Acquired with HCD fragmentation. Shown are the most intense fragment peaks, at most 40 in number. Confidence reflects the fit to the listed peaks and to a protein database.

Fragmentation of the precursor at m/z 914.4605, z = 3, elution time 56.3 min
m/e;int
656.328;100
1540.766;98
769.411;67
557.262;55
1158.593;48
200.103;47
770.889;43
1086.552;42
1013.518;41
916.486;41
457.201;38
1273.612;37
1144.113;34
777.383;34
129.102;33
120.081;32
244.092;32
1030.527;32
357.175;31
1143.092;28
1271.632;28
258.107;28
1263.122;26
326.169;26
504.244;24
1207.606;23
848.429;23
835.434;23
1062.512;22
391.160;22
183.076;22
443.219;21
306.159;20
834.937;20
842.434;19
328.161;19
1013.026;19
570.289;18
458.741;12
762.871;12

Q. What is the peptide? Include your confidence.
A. AQQELFNELKPAVDGANFIVNHMR (probable)

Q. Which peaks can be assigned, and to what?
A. 306.159: y2; 443.219: y3; 557.262: y4; 656.328: y5; 769.411: y6; 916.486: y7; 458.741: y7^2; 1030.527: y8; 1158.593: y10; 1273.612: y11; 1540.766: y14; 770.889: y14^2; 834.937: y15^2; 1013.026: y18^2; 1086.552: y19^2; 1143.092: y20^2; 1207.606: y21^2; 1271.632: y22^2; 200.103: b2; 328.161: b3; 457.201: b4; 570.289: b5; 1263.122: y22-NH3^2; 183.076: b2-NH3; 244.092: internal NE; 258.107: internal QE; 357.175: internal NEL; 391.160: internal FNE; 504.244: internal ELFN; 120.081: imm F; 835.434: y15^2 13C

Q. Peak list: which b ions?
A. b2, b3, b4 and b5.